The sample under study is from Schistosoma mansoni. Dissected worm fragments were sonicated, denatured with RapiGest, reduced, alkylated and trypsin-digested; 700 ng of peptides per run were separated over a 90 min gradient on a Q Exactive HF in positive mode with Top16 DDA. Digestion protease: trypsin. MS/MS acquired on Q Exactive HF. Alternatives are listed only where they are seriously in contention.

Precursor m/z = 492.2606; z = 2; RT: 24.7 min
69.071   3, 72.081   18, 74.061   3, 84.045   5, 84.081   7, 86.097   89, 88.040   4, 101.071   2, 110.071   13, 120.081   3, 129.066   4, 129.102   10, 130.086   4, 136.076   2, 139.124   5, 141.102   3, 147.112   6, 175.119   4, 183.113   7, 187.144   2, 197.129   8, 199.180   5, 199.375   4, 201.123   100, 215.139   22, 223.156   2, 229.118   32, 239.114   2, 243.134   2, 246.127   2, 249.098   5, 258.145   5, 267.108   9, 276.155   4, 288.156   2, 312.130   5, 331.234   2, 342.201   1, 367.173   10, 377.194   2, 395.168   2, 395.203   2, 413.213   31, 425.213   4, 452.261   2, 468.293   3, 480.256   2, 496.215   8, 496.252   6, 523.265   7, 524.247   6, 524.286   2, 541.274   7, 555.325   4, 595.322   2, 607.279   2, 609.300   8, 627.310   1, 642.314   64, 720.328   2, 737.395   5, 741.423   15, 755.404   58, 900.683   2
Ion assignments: {"147.112": "y1", "276.155": "y2", "413.213": "y3", "541.274": "y4", "642.314": "y5", "755.404": "y6", "229.118": "b2", "342.201": "b3", "129.102": "y1-H2O", "130.086": "y1-NH3", "258.145": "y2-H2O", "395.203": "y3-H2O", "523.265": "y4-H2O", "524.247": "y4-NH3", "737.395": "y6-H2O", "88.040": "a1", "201.123": "a2", "187.144": "int(IT-CO)", "197.129": "int(IT-H2O)", "215.139": "int(IT)", "239.114": "int(HE-CO)", "249.098": "int(HE-H2O)", "267.108": "int(HE)", "367.173": "int(TQH)", "395.168": "int(QHE)", "480.256": "int(ITQH)", "496.215": "int(TQHE)", "74.061": "imm(T)", "84.045": "imm(E-H2O)", "84.081": "imm(K-NH3)", "86.097": "imm(L/I)", "101.071": "imm(Q)", "110.071": "imm(H)"}
Ranking:
  DLITQHEK, near certain
Precursor mass error: -1.7 ppm
Bonds covered: 6 of 7
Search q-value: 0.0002
Protein match: SH3_10 domain-containing protein (A0A5K4F489)
Order not fixed by the main ion series: D1-L2
Another precursor seems to contribute: EIVSSHLAK (2+, m/z 492.28): b2 243.134, y3 331.234, y4 468.293, y5 555.325, y7 741.423